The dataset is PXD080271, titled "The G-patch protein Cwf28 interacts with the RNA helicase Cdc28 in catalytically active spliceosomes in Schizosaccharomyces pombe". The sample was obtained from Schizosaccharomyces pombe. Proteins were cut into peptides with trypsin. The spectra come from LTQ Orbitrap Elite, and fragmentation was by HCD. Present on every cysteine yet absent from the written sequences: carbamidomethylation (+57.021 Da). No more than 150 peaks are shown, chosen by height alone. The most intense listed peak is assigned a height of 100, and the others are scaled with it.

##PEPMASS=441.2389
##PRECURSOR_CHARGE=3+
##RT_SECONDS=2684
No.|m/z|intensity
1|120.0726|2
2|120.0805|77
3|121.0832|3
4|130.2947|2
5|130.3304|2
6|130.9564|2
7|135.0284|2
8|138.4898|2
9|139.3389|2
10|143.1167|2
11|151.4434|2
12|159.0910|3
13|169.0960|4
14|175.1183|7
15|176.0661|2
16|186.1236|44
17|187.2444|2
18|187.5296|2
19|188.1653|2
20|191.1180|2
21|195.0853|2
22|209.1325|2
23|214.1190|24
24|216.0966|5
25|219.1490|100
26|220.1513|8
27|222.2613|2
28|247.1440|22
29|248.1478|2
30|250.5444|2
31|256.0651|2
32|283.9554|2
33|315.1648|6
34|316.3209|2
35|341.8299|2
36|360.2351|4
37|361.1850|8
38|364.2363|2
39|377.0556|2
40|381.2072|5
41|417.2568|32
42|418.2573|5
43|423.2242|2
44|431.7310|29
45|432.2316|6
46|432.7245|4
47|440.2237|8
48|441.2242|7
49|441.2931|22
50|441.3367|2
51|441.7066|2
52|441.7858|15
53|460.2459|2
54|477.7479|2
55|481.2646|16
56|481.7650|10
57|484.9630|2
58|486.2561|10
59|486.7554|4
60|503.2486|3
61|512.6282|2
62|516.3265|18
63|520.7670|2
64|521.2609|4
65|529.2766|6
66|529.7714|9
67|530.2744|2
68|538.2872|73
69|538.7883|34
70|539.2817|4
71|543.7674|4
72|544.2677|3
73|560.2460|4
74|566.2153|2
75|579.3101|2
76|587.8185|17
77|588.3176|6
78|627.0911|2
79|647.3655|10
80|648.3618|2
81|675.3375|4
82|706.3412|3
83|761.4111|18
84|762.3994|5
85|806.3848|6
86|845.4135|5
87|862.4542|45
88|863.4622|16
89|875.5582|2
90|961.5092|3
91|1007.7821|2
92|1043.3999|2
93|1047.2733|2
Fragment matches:
- 175.12: y1 +R
- 360.24: y3 +GK
- 417.26: y4 +G
- 209.13: y4^2
- 516.33: y5 +V
- 647.37: y6 +M
- 761.41: y7 +N
- 381.21: y7^2
- 862.45: y8 +T
- 431.73: y8^2
- 481.26: y9^2 +V
- 538.29: y10^2 +N
- 587.82: y11^2 +V
- 247.14: b2 +FV
- 361.19: b3 +N
- 675.34: b6 +VTN
- 806.38: b7 +M
- 529.28: y10-H2O^2
- 529.77: y10-NH3^2
- 579.31: y11-NH3^2
- 219.15: a2
- 186.12: internal GK
- 214.12: internal VN
- 216.10: internal TN
- 315.16: internal NVT
- 120.08: immonium F
- 121.08: immonium F+i
- 220.15: a2+i
- 248.15: b2+i
- 418.26: y4+i
- 432.23: y8^2+i
- 481.77: y9^2+i
- 530.27: y10-NH3^2+i
- 538.79: y10^2+i
- 588.32: y11^2+i
- 863.46: y8+i
ID: FVNVTNMVGGKR
Probability: 99%
Molecular formula: C57H96N18O16S
Precursor error: -1.8 ppm
Matched intensity: 78%
Backbone bonds with an ion: 10 of 11
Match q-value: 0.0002
Protein: Small ribosomal subunit protein eS30A (rps3001, P0CT62)
Protein's organism: Schizosaccharomyces pombe
Measured neutral mass: 1320.695 Da
Residues whose order the peaks leave open: G10-K11